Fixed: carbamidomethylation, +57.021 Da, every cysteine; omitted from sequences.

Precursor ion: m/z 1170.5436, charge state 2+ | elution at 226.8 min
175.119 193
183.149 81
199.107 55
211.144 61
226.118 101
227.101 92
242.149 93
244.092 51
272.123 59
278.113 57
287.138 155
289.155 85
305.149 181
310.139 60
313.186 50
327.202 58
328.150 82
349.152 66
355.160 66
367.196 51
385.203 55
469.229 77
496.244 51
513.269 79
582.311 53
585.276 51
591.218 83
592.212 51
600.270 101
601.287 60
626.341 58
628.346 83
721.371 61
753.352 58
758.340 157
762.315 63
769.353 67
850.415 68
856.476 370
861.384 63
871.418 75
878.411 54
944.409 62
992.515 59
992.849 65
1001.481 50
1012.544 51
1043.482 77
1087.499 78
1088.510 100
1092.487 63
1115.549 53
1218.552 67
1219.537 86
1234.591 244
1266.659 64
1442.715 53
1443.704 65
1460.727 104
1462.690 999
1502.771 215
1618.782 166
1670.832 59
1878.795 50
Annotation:
y6+: 721.371
y7+: 850.415
y11+: 1234.591
y13+: 1462.690
y15+: 1618.782
b8+: 878.411
b5-H2O+: 591.218
b5-NH3+: 592.212
b7-NH3+: 762.315
b8-NH3+: 861.384
int(ALG): 242.149
int(YNA): 349.152
Potential peptides:
1. EMYNALGVPMPGMVEAMVCLK [0.90]
Formula: C101H166N24O29S5
Calculated monoisotopic mass: 2339.0856 Da
Precursor error: -5.5 ppm
Precursor neutral mass: 2339.073 Da

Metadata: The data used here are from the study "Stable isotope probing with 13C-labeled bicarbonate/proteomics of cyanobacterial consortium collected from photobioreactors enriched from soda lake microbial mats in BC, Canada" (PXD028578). Cell pellets lysed in SDT buffer with bead beating and heating; FASP tryptic digestion; nanoLC on 50 cm PepMap C18 column, 260 min gradient, Q Exactive Plus Orbitrap; 13C/12C of peptides by Calis-p. Proteolysis: trypsin. The fragments were produced by HCD.